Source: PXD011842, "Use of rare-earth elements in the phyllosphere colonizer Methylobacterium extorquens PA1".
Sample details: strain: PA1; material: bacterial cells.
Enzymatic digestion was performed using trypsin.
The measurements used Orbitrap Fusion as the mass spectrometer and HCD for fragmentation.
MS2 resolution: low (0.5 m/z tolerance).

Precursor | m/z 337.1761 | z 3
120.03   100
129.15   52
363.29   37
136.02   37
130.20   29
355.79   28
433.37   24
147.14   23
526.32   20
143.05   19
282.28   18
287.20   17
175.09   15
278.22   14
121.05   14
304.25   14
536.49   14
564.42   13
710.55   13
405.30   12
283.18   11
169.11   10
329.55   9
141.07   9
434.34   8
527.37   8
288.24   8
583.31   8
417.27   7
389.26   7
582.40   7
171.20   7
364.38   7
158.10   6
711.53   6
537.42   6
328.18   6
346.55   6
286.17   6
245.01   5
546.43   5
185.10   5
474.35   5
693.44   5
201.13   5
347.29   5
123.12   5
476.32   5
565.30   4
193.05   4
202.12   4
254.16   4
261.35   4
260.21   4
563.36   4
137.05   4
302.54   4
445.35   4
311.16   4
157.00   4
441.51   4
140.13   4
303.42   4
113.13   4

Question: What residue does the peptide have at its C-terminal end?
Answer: The residue is lysine (K).

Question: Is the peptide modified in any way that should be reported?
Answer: None to report.

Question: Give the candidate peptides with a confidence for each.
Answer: EGIFREMK
Match probability: 0.98
Also possible: none

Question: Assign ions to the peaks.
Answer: immonium F (120.03), y1-18 (129.15), y5^2+ (355.79), y1 (147.14), y4^2+ or b3-18 (282.28), y2 (278.22), y5 (710.55), b2-18 (169.11), y3-18 (389.26), y5 isotope (711.53), y4 (563.36)